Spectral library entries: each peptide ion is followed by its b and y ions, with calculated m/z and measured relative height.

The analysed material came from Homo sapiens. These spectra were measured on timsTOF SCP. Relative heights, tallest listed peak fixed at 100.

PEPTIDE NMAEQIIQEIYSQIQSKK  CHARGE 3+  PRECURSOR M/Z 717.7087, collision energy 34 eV
246.091|40 (b2),
317.128|30 (b3),
362.240|47 (y3),
409.740|40 (y7(2+)),
446.170|51 (b4),
490.298|22 (y4),
491.272|34 (y8(2+)),
547.814|49 (y9(2+)),
574.229|16 (b5),
603.382|23 (y5),
612.335|42 (y10(2+)),
676.364|43 (y11(2+)),
687.313|31 (b6),
732.906|33 (y12(2+)),
789.448|36 (y13(2+)),
800.397|18 (b7),
818.473|27 (y7),
853.478|100 (y14(2+)),
917.999|45 (y15(2+)),
953.518|56 (y16(2+)),
981.536|41 (y8),
1094.620|8 (y9),
1223.663|23 (y10),
1351.722|3 (y11)

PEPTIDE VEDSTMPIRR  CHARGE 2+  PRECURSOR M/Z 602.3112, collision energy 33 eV
229.118|100 (b2),
331.220|65 (y2),
344.145|77 (b3),
532.225|44 (b5),
541.357|74 (y4),
663.265|78 (b6),
773.445|58 (y6),
860.477|78 (y7),
975.504|48 (y8),
1029.503|75 (b9),
1104.547|8 (y9)

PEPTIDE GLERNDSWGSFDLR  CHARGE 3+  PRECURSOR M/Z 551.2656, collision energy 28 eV
288.203|24 (y2),
300.155|29 (b3),
386.683|23 (b7(2+)),
403.230|33 (y3),
550.298|36 (y4),
570.299|25 (b5),
637.330|25 (y5),
685.326|35 (b6),
694.352|100 (y6),
741.342|67 (y12(2+)),
772.358|31 (b7),
880.431|6 (y7),
958.438|30 (b8)

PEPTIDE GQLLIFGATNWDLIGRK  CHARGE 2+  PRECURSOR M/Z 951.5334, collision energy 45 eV
299.171|100 (b3),
412.255|58 (b4),
525.340|59 (b5),
586.404|39 (y5),
672.408|71 (b6),
1102.600|65 (y9),
1230.659|39 (y11)

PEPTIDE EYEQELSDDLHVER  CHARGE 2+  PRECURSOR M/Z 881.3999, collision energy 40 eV
293.113|72 (b2),
304.162|79 (y2),
403.230|63 (y3),
422.156|67 (b3),
540.289|75 (y4),
550.214|61 (b4),
653.373|86 (y5),
679.257|65 (b5),
768.400|46 (y6),
792.341|59 (b6),
883.427|100 (y7),
970.459|90 (y8),
1083.543|45 (y9),
1212.585|55 (y10),
1359.570|49 (b11)

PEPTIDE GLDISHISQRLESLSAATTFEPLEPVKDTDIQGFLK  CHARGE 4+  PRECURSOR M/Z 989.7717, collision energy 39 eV
399.224|50 (b4),
675.362|61 (b12(2+)),
736.399|70 (b7),
775.420|100 (b14(2+)),
818.936|58 (b15(2+)),
823.431|31 (b8),
854.455|98 (b16(2+)),
889.973|65 (b17(2+)),
940.497|59 (b18(2+)),
988.522|62 (y17(2+)),
991.021|82 (b19(2+)),
1036.531|41 (y9),
1089.570|32 (y19(2+)),
1125.089|70 (y20(2+))